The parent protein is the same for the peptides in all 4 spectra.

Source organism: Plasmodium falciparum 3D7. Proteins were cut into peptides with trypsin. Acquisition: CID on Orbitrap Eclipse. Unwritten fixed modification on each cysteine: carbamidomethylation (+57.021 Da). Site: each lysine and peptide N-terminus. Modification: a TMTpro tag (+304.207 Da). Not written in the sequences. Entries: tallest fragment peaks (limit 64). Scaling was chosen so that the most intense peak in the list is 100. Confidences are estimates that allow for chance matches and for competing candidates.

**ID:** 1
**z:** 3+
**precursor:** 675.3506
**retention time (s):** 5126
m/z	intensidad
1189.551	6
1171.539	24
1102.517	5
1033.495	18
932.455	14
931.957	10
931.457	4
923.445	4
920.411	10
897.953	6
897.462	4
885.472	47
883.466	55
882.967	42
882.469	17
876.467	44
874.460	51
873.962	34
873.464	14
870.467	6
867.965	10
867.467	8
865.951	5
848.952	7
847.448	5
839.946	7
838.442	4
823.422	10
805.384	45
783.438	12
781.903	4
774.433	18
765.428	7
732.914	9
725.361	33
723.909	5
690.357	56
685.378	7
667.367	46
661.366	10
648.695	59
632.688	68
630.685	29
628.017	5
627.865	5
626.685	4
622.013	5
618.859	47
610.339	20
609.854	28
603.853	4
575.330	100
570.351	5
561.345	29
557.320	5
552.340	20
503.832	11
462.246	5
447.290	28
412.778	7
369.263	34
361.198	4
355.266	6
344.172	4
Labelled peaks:
361.198: y2
462.246: y3
575.330: y4
690.357: y5
805.384: y6
920.411: y7
1033.495: y8
369.263: b1++
412.778: b2++
610.339: b5++
725.361: b7++
781.903: b8++
344.172: y2-NH3
557.320: y4-H2O
1102.517: y9-H3PO4
1189.551: y10-H3PO4
447.290: b3-H3PO4++
503.832: b4-H3PO4++
561.345: b5-H3PO4++
618.859: b6-H3PO4++
732.914: b8-H3PO4++
783.438: b9-H3PO4++
823.422: b9-H2O++
Leading candidate: KSS(+79.97)IDDDLTWR - 0.98

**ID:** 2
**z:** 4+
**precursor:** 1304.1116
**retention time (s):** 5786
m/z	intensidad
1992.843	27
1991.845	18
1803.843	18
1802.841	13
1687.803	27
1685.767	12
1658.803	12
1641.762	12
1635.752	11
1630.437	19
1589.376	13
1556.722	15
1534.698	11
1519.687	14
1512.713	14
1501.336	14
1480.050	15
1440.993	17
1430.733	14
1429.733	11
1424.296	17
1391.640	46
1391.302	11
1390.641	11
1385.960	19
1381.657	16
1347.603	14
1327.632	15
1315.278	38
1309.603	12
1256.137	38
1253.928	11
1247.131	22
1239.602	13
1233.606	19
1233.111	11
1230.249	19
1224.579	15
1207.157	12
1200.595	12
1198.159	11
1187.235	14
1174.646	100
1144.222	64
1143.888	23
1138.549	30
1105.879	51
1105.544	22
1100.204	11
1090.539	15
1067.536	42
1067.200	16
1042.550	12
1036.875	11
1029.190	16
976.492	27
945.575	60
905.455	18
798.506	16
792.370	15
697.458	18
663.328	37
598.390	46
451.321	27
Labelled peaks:
451.321: y1
598.390: y2
697.458: y3
798.506: y4
945.575: y5
1174.646: y8
663.328: b3
792.370: b4
905.455: b5
976.492: b6
1090.539: b7
1390.641: b10
1519.687: b11
1991.845: b15
1429.733: y11-H3PO4
1687.803: y13-H3PO4
1802.841: y14-H3PO4
1430.733: y11-H3PO4 iso1
1803.843: y14-H3PO4 iso1
1992.843: b15 iso1
Leading candidate: ENDELANGNEENENDEVKKNDDEEAS(+79.97)DGGDFTVFK - 0.99

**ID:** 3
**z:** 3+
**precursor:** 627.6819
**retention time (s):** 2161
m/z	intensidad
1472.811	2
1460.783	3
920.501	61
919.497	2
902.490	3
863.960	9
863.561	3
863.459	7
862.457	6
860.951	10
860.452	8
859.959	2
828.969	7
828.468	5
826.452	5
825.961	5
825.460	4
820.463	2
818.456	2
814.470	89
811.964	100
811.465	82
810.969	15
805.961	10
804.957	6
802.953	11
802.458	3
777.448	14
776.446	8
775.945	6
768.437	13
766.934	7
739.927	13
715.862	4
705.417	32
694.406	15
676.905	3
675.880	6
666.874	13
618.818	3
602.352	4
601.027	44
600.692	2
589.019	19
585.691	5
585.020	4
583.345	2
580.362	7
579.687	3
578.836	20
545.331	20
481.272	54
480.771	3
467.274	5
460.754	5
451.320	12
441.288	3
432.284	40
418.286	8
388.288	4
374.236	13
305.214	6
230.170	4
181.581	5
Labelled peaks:
451.320: y1
580.362: y2
694.406: y3
920.501: y5
460.754: y5++
676.905: y6++
705.417: y7++
481.272: b3++
715.862: b7++
902.490: y5-H2O
863.561: b3-H3PO4
432.284: b3-H3PO4++
545.331: b5-H3PO4++
602.352: b6-H3PO4++
666.874: b7-H3PO4++
305.214: cleaved tag
Leading candidate: S(+79.97)GKPENEK - 0.99

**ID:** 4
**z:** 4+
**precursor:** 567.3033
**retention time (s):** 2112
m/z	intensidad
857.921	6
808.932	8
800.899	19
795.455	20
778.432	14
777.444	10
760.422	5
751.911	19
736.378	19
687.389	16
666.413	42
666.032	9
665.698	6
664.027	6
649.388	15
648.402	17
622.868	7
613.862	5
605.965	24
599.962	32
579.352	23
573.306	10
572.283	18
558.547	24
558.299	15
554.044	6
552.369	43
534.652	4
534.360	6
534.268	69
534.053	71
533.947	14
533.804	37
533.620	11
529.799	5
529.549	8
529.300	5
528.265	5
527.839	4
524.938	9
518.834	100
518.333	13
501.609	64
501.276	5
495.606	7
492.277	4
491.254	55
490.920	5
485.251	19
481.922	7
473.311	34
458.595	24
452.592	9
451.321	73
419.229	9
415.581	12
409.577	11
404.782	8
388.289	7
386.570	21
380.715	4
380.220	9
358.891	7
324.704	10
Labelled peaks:
451.321: y1
552.369: y2
666.413: y3
795.455: y4
404.782: b2++
473.311: b3++
358.891: b4+++
419.229: b5+++
736.378: b7++
491.254: b7+++
800.899: b8++
534.268: b8+++
857.921: b9++
572.283: b9+++
605.965: b10+++
534.360: y2-H2O
648.402: y3-H2O
649.388: y3-NH3
324.704: y3-H2O++
777.444: y4-H2O
778.432: y4-NH3
579.352: b5-H3PO4++
622.868: b6-H3PO4++
687.389: b7-H3PO4++
751.911: b8-H3PO4++
808.932: b9-H3PO4++
Leading candidate: AKHET(+79.97)SEENTK - 0.90; or AKHETS(+79.97)EENTK - 0.10

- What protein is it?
  Eukaryotic translation initiation factor 3 subunit A (PF3D7_1212700, Q8I5S6).

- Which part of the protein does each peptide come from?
  KSSIDDDLTWR (1027-1037), SGKPENEK (1242-1249), AKHETSEENTK (1280-1290), ENDELANGNEENENDEVKKNDDEEASDGGDFTVFK (1330-1364).

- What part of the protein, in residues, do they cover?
  In residues: 65 of 1377, or 5%.